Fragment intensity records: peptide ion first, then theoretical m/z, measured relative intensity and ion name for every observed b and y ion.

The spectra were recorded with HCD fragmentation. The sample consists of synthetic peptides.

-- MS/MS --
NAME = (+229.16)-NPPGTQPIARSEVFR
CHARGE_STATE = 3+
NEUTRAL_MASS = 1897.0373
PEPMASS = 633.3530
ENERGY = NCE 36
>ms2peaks
175.119 = 43 "y1"
322.187 = 3 "y2"
344.213 = 90 "b1"
397.219 = 1 "y6 2+"
421.256 = 15 "y3"
432.738 = 1 "y7 2+"
441.266 = 10 "b2"
537.806 = 7 "y9 2+"
538.319 = 3 "b3"
550.298 = 3 "y4"
595.340 = 13 "b4"
601.836 = 3 "y10 2+"
631.364 = 3 "b10 2+"
637.330 = 12 "y5"
652.359 = 5 "y11 2+"
674.880 = 1 "b11 2+"
680.870 = 5 "y12 2+"
696.388 = 15 "b5"
729.397 = 28 "y13 2+"
739.402 = 20 "b12 2+"
777.923 = 100 "y14 2+"
788.936 = 10 "b13 2+"
793.432 = 1 "y6"
824.446 = 19 "b6"
862.470 = 15 "b14 2+"
864.469 = 4 "y7"
1034.583 = 1 "b8"
1074.605 = 3 "y9"
1457.786 = 2 "y13"

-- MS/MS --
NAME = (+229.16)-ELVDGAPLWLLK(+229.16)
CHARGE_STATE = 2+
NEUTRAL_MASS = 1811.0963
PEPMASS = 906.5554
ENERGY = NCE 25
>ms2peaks
359.213 = 21 "b1"
376.276 = 37 "y1"
472.297 = 22 "b2"
489.360 = 21 "y2"
571.365 = 31 "b3"
602.444 = 16 "y3"
686.392 = 100 "b4"
743.414 = 10 "b5"
788.523 = 12 "y4"
814.451 = 66 "b6"
901.607 = 2 "y5"
911.504 = 2 "b7"
998.660 = 59 "y6"
1024.588 = 12 "b8"
1069.697 = 5 "y7"
1126.719 = 66 "y8"
1210.667 = 10 "b9"
1241.745 = 21 "y9"
1323.751 = 11 "b10"
1340.814 = 11 "y10"
1436.835 = 10 "b11"
1453.898 = 9 "y11"

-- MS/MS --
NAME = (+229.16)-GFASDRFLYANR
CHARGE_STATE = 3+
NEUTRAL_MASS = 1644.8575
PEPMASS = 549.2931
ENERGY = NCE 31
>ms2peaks
175.119 = 45 "y1"
262.135 = 2 "y4 2+"
287.192 = 4 "b1"
289.162 = 4 "y2"
318.677 = 2 "y5 2+"
360.199 = 19 "y3"
392.211 = 1 "y6 2+"
432.232 = 45 "b6 2+"
434.260 = 9 "b2"
470.262 = 100 "y7 2+"
505.297 = 17 "b3"
505.766 = 8 "b7 2+"
523.262 = 49 "y4"
527.775 = 3 "y8 2+"
562.309 = 29 "b8 2+"
571.291 = 3 "y9 2+"
592.329 = 14 "b4"
606.810 = 6 "y10 2+"
636.346 = 31 "y5"
643.840 = 37 "b9 2+"
679.359 = 44 "b10 2+"
707.356 = 62 "b5"
736.380 = 70 "b11 2+"
783.415 = 41 "y6"

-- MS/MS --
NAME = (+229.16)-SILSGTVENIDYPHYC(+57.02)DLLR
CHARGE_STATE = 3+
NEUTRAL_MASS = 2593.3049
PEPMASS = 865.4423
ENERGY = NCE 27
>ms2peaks
175.119 = 21 "y1"
288.203 = 7 "y2"
401.287 = 33 "y3"
488.737 = 39 "y7 2+"
537.263 = 100 "y8 2+"
543.370 = 20 "b3"
618.795 = 58 "y9 2+"
630.402 = 9 "b4"
676.309 = 24 "y10 2+"
732.851 = 11 "y11 2+"
788.472 = 39 "b6"
789.872 = 11 "y12 2+"
839.408 = 35 "y6"
878.459 = 24 "b14 2+"
887.540 = 35 "b7"
976.467 = 19 "y7"
1016.583 = 36 "b8"
1073.520 = 96 "y8"
1097.520 = 15 "b17 2+"
1130.625 = 19 "b9"
1236.583 = 18 "y9"
1351.610 = 25 "y10"
1358.736 = 33 "b11"
1521.800 = 9 "b12"